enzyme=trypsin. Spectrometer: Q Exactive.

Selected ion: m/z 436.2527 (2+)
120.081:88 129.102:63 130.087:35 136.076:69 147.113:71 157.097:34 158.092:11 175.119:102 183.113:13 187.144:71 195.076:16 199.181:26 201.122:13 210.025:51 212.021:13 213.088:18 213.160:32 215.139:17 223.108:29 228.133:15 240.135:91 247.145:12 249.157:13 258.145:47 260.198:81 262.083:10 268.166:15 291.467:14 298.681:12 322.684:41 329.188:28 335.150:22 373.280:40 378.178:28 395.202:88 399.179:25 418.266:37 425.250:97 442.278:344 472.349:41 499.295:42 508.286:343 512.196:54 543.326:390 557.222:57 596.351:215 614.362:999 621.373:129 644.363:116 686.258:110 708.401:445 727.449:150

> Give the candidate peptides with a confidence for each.
(+43.01)-TLATPAVR (0.85); none of these (0.15)

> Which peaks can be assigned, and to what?
158.092 = y1-NH3, 175.119 = y1, 240.135 = b2-H2O, 258.145 = b2, 268.166 = int(PAV), 298.681 = y6-H2O 2+, 425.250 = y4-NH3, 442.278 = y4, 543.326 = y5, 596.351 = y6-H2O, 614.362 = y6, 727.449 = y7

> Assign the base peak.
The peak at m/z 614.362 comes from y6, that is, the last 6 residues (ATPAVR), charge 1+.